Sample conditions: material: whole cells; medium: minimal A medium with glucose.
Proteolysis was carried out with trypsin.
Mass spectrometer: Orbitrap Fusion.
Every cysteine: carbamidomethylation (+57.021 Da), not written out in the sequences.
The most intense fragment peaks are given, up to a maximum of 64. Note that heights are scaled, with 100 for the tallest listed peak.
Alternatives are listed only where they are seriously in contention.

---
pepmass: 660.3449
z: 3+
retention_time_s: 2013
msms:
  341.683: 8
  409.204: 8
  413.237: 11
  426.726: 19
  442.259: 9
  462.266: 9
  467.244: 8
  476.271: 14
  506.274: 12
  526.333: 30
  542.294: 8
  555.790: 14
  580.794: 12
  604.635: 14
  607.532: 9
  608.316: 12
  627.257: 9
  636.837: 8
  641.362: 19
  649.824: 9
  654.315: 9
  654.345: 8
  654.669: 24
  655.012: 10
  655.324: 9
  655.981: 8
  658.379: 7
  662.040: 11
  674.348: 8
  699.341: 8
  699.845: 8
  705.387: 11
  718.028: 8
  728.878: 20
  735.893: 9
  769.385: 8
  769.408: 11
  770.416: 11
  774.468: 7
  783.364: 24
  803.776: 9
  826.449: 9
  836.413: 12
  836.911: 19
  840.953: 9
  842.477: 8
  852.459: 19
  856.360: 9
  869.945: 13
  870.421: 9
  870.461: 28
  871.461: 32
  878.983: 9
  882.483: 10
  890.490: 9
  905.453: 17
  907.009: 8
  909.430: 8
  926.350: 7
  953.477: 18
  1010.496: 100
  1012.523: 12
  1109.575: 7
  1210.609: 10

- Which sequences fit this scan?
  1. KQAVVDQTVGGINYLMDK (0.99)

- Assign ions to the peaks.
  506.274 (y4) | 783.364 (y6) | 953.477 (y8) | 1010.496 (y9) | 1109.575 (y10) | 1210.609 (y11) | 526.333 (b5) | 641.362 (b6) | 769.408 (b7) | 870.461 (b8) | 542.294 (b11++) | 852.459 (b8-H2O) | 426.726 (b8-H2O++) | 476.271 (b9-H2O++) | 728.878 (b14-NH3++) | 842.477 (a8) | 654.345 (prec-H2O+++) | 654.669 (prec-NH3+++)

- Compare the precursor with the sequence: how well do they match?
  From the calculated m/z, 660.3471, an error of -3.3 ppm follows.

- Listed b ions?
  b5, b6, b7, b8 and b11.